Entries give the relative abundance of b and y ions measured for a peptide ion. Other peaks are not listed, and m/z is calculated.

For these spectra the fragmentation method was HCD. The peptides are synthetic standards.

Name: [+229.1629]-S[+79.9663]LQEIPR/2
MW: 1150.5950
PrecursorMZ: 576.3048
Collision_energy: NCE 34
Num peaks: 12
175.119 44 y1
272.172 100 y2
385.256 88 y3
397.169 31 b1
510.253 2 b2
514.298 21 y4
638.311 15 b3
642.357 17 y5
755.441 29 y6
767.354 39 b4
880.438 31 b5
977.491 1 b6

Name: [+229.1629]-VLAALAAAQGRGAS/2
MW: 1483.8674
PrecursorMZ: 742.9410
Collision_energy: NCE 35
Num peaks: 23
329.239 100 b1
390.210 3 y4
442.323 50 b2
447.231 7 y5
513.360 36 b3
575.290 4 y6
584.397 34 b4
626.390 16 b11 2+
646.327 6 y7
654.901 4 b12 2+
690.420 8 b13 2+
697.481 21 b5
717.364 11 y8
768.518 17 b6
788.401 16 y9
839.555 12 b7
901.485 11 y10
910.592 6 b8
972.522 15 y11
1038.651 2 b9
1043.559 20 y12
1095.672 1 b10
1156.643 26 y13

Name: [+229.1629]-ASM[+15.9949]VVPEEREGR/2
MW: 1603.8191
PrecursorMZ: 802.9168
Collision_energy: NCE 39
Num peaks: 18
175.119 42 y1
232.140 88 y2
301.207 100 b1
361.183 53 y3
388.239 64 b2
436.715 8 y7 2+
517.284 42 y4
535.275 27 b3
634.343 42 b4
646.327 66 y5
715.861 17 b11 2+
733.412 56 b5
775.369 7 y6
872.422 68 y7
959.507 19 b7
971.490 25 y8
1070.559 15 y9
1088.550 7 b8

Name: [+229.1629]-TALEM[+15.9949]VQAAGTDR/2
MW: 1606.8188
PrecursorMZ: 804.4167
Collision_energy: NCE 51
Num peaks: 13
175.119 100 y1
290.146 17 y2
331.218 74 b1
391.194 4 y3
402.255 93 b2
448.215 9 y4
515.339 57 b3
519.252 9 y5
590.289 8 y6
644.382 63 b4
718.348 3 y7
791.417 4 b5
817.416 6 y8

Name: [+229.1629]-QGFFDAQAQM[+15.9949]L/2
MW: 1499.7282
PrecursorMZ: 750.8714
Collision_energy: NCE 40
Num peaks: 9
279.137 19 y2
358.229 21 b1
415.250 19 b2
562.319 48 b3
709.387 18 b4
824.414 100 b5
895.451 28 b6
1023.510 21 b7
1094.547 7 b8

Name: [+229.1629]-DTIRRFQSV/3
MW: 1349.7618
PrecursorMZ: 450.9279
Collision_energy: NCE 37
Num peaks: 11
118.086 39 y1
205.118 42 y2
345.197 100 b1
358.219 16 b4 2+
446.245 65 b2
453.269 6 y7 2+
503.793 61 y8 2+
509.803 81 b6 2+
559.329 10 b3
573.833 6 b7 2+
636.346 6 y5

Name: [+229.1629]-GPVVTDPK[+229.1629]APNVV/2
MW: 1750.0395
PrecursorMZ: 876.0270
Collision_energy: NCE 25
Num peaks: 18
287.192 5 b1
428.250 8 y4
483.313 5 b3
582.381 11 b4
626.887 5 b8 2+
662.405 45 b9 2+
683.429 5 b5
732.935 4 y12 2+
767.953 12 b11 2+
798.456 100 b6
817.488 47 b12 2+
953.598 82 y7
1068.625 4 y8
1169.673 7 y9
1252.767 2 b8
1268.741 3 y10
1323.804 6 b9
1464.862 3 y12

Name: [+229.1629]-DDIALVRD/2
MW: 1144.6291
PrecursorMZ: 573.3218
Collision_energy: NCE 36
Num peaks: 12
134.045 4 y1
290.146 11 y2
345.197 25 b1
389.214 6 y3
460.224 80 b2
502.298 6 y4
506.803 67 b7 2+
644.345 100 b4
686.420 70 y6
757.429 90 b5
801.446 32 y7
856.498 23 b6

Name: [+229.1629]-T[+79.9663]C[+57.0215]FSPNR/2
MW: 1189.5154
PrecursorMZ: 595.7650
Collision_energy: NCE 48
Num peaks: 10
175.119 100 y1
289.162 8 y2
386.215 45 y3
411.184 7 b1
473.247 66 y4
571.215 3 b2
620.315 32 y5
718.283 2 b3
780.346 11 y6
902.368 1 b5